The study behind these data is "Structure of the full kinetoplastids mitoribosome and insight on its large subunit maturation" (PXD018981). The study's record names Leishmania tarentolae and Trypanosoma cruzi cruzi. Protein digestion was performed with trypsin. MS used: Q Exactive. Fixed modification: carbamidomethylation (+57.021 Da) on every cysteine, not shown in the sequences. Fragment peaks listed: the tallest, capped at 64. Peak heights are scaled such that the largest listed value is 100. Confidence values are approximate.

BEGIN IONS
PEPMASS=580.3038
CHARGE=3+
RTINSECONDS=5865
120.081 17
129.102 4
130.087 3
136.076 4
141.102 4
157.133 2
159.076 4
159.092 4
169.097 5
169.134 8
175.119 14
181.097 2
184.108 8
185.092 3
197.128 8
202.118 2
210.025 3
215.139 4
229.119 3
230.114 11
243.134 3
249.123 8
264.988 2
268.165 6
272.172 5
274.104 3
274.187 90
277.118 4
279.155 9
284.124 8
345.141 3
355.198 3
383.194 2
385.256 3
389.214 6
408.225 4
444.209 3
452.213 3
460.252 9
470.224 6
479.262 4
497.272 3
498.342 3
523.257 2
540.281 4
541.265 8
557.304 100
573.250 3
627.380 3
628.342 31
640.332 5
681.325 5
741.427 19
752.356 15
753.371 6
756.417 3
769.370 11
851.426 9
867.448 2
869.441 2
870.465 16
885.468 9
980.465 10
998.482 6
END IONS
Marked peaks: 141.102 internal AP-CO; 159.076 internal GT; 169.097 internal AP; 169.134 internal PV-CO; 175.119 y1; 197.128 internal PV; 202.118 a3; 215.139 internal EL-CO; 229.119 internal VE; 230.114 b3; 243.134 internal EL; 268.165 internal PVA; 274.104 internal ASD; 274.187 y2; 279.155 y5 2+; 284.124 internal PAD; 345.141 internal ASDA; 355.198 internal GTPV; 383.194 internal PADV; 389.214 y3; 408.225 b5-H2O; 460.252 y4; 470.224 internal PVASD; 479.262 b6-H2O; 497.272 b6; 540.281 y5-NH3; 541.265 internal PVASDA; 557.304 y5; 628.342 y6; 681.325 b8-H2O; 741.427 y7; 752.356 b9-H2O; 851.426 b10-H2O; 869.441 b10; 870.465 y8; 980.465 b11-H2O; 998.482 b11
Best hit: AGTPVASDAVELAPADVR
Reliability: confident
Other possibilities: none
PTMs: none
Molecular formula: C74H123N21O27
Theoretical neutral mass: 1737.8897 Da
Explained intensity: 78%
Cleavages seen: 10 of 17
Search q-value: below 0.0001
Source protein: Uncharacterized protein (LtaPh_2117000, A0A640KFB9)
Taxon: Leishmania tarentolae
Precursor neutral mass: 1737.890 Da